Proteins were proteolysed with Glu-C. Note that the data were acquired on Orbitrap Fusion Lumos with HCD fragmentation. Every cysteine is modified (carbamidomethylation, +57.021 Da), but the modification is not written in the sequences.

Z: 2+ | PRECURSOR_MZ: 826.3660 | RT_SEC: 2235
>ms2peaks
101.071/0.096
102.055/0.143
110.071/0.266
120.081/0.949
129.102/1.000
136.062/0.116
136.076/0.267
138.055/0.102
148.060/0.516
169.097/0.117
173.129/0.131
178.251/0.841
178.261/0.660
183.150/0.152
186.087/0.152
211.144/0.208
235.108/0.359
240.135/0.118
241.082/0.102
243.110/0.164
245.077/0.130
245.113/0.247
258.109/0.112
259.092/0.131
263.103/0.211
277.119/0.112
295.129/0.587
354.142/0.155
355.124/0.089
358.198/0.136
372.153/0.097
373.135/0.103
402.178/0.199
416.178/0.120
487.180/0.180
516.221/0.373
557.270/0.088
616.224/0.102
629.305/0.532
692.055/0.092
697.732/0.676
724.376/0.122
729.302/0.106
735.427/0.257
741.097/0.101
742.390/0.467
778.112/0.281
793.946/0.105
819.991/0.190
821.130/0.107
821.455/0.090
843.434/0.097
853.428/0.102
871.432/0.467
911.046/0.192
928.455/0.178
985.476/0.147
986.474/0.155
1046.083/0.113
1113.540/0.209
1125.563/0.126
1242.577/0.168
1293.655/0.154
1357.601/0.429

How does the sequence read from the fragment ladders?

The precursor at m/z 826.3660, charge 2+, has a neutral mass of 1650.717 Da.

The b series is read from the N-terminus and starts from a proton (1.007):
b(n) 402.178: +401.171 = an open gap
b(n) 516.221: +114.043 = N
b(n) 629.305: +113.084 = L/I
b(n) 742.390: +113.085 = L/I
b(n) 871.432: +129.042 = E
b(n) 928.455: +57.023 = G
b(n) 985.476: +57.021 = G
b(n) 1113.540: +128.064 = Q
b(n) 1242.577: +129.037 = E
b(n) 1357.601: +115.024 = D
MH+ - H2O - last b ion: 276.11 = a gap that could be E + F

These singly charged ions give only part of the sequence: [gap 401.171]NLLEGGQED[gap 276.11]. I and L are not distinguished.

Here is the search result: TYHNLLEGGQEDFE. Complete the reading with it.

401.171 = TYH (calculated 401.170)
276.11 = FE (calculated 276.111)
Calculated mass 1650.716 Da; observed 1650.717 Da.

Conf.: 0.99
Fragment ions:
  101.071 imm(Q)
  102.055 imm(E)
  110.071 imm(H)
  120.081 imm(F)
  136.076 imm(Y)
  148.060 y1
  186.087 int. GQ
  235.108 int. DF-CO
  243.110 int. GGQ
  245.077 int. ED
  258.109 int. QE
  263.103 int. DF
  277.119 y2-H2O
  295.129 y2
  355.124 int. QED-H2O
  372.153 int. EGGQ
  373.135 int. QED
  402.178 b3
  516.221 b4
  557.270 b10++
  629.305 b5
  724.376 b6-H2O
  742.390 b6
  843.434 a7
  853.428 b7-H2O
  871.432 b7
  928.455 b8
  985.476 b9
  986.474 b9 iso1
  1113.540 b10
  1242.577 b11
  1357.601 b12